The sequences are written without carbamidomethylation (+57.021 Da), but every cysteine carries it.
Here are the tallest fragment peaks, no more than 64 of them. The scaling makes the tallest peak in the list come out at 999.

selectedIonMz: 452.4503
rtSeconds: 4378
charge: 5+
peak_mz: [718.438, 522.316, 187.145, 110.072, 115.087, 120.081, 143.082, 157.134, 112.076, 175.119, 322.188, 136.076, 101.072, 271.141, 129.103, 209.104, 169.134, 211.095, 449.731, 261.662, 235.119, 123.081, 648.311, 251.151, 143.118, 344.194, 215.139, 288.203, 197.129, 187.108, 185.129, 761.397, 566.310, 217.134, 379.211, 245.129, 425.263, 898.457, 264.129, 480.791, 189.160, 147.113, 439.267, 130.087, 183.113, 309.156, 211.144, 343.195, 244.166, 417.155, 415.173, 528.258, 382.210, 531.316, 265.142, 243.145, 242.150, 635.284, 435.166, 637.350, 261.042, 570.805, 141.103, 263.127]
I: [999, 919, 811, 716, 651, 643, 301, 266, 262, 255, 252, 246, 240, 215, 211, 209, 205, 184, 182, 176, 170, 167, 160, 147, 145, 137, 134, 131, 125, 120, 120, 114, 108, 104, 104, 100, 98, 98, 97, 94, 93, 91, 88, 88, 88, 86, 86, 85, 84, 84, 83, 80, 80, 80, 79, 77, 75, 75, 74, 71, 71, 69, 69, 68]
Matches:
  AALAHPFFQDVTK(+114.04)PVPHLR: probable
Molecular formula: C105H160N30O26
Calculated monoisotopic mass: 2257.2120 Da
Explained intensity: 59%
Bond coverage: 8 of 18
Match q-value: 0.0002
From protein: Cyclin-dependent kinase 2 (CDK2, P24941)
Observed mass: 2257.215 Da
Labelled peaks: 175.119 -> y1, 288.203 -> y2, 425.263 -> y3, 522.316 -> y4, 261.662 -> y4++, 718.438 -> y6, 480.791 -> y7++, 531.316 -> y8++, 143.082 -> b2, 115.087 -> a2, 157.134 -> int AL-CO, 169.134 -> int PV-CO, 185.129 -> int AL, 197.129 -> int PV, 209.104 -> int AH, 217.134 -> int PF-CO, 235.119 -> int HP, 245.129 -> int PF, 251.151 -> int HL, 322.188 -> int LAH, 344.194 -> int TK(+114.04), 439.267 -> int K(+114.04)PV, 635.284 -> int PFFQD, 101.072 -> immonium Q, 110.072 -> immonium H, 120.081 -> immonium F

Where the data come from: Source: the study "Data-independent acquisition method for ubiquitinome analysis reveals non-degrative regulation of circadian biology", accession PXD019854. This one is from Homo sapiens. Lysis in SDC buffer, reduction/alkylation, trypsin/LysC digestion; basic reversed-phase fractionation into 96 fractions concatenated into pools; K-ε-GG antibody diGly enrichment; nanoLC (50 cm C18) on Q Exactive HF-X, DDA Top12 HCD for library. The sample: strain: U2OS; material: cells; treatment: MG132 (proteasome inhibitor); dose: 10 µM; time: 4 h; medium: DMEM with 10% fetal bovine serum; extract: diGly (K-ε-GG) antibody enrichment; fraction: pool P1. enzyme=trypsin. The peptide ions were fragmented by HCD.